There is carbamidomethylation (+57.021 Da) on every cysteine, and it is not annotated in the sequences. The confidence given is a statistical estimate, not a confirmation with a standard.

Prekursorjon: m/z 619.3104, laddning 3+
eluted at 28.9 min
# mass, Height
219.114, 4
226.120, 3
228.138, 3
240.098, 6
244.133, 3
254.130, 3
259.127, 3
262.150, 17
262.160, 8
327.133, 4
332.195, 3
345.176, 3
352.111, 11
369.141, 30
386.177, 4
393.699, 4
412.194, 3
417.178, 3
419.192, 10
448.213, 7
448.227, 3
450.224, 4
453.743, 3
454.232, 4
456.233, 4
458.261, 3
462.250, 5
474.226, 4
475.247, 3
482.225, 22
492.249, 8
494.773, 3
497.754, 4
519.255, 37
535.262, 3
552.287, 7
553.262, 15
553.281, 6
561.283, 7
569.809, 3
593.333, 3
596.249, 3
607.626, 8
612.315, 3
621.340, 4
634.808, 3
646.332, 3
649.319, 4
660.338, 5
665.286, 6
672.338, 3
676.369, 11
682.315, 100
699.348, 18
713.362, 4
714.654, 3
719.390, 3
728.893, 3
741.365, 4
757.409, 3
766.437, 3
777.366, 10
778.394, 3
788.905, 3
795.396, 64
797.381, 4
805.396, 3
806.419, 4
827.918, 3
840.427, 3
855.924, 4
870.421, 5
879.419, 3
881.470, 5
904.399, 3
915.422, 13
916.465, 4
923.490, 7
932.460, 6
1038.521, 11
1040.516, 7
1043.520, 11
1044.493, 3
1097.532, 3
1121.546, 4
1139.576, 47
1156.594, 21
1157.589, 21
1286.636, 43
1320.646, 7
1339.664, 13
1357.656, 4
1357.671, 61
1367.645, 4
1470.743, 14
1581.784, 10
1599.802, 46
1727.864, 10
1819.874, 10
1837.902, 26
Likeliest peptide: QQEIAFTDKLYAADSR, 99%
Mods: none
Error: -1.0 ppm
Bonds covered: 13 of 15
Species: Escherichia coli
Observed mass: 1854.909 Da
Fragment assignments:
| m/z | ion |
|---|---|
| 262.15 | y2 |
| 448.21 | y4 |
| 519.26 | y5 |
| 682.32 | y6 |
| 795.40 | y7 |
| 923.49 | y8 |
| 462.25 | y8 2+ |
| 1038.52 | y9 |
| 1139.58 | y10 |
| 1286.64 | y11 |
| 1357.67 | y12 |
| 1470.74 | y13 |
| 1599.80 | y14 |
| 1727.86 | y15 |
| 665.29 | y6-NH3 |
| 453.74 | y8-NH3 2+ |
| 1121.55 | y10-H2O |
| 561.28 | y10-H2O 2+ |
| 634.81 | y11-H2O 2+ |
| 1339.66 | y12-H2O |
| 1581.78 | y14-H2O |
| 855.92 | y15-NH3 2+ |
| 240.10 | b2-NH3 |
| 369.14 | b3-NH3 |
| 482.23 | b4-NH3 |
| 552.29 | b5-H2O |
| 553.26 | b5-NH3 |
| 699.35 | b6-H2O |
| 915.42 | b8-H2O |
| 1043.52 | b9-H2O |
| 1044.49 | b9-NH3 |
| 1156.59 | b10-H2O |
| 1157.59 | b10-NH3 |
| 1320.65 | b11-NH3 |
| 660.34 | b11-H2O 2+ |
| 219.11 | int(AF) |
| 332.20 | int(IAF) |
| 345.18 | int(TDK) |
| 458.26 | int(TDKL) |

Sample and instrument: Species listed for the study: Saccharomyces cerevisiae and Escherichia coli str. K-12 substr. W3110. Sample details: extract: newly synthesised protein eluate (amino acid-blocked streptavidin beads). Cleaved with trypsin. Spectra were acquired on Bruker Daltonics timsTOF series.